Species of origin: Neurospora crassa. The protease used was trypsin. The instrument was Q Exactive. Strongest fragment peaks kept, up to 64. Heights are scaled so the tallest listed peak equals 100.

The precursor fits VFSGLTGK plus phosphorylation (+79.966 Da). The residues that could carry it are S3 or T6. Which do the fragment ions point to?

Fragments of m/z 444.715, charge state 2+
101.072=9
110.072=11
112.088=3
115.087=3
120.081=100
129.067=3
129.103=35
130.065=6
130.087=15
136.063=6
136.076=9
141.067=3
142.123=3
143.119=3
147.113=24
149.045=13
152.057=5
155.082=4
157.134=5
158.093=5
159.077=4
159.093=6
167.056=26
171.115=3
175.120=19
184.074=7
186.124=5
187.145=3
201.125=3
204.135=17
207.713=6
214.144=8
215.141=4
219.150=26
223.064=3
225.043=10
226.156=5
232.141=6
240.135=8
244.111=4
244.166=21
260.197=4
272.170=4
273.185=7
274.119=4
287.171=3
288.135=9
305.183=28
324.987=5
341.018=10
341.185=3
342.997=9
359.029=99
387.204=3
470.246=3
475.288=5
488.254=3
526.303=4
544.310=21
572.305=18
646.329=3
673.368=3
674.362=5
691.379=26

The ions y3 at 305.183 and y5 at 475.288 fit S3 and not T6. The residue carrying it is S3: VFS(+79.97)GLTGK.

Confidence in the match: 0.99
Peak identities: imm. F 120.08, y1-H2O 129.10, y3 305.18, y7-H3PO4 691.38, a2 219.15, y1 147.11, y6-H3PO4 544.31, y2 204.14, y1-NH3 130.09, y5 475.29, y2-H2O 186.12, y4-NH3^2 201.13, y3-H2O 287.17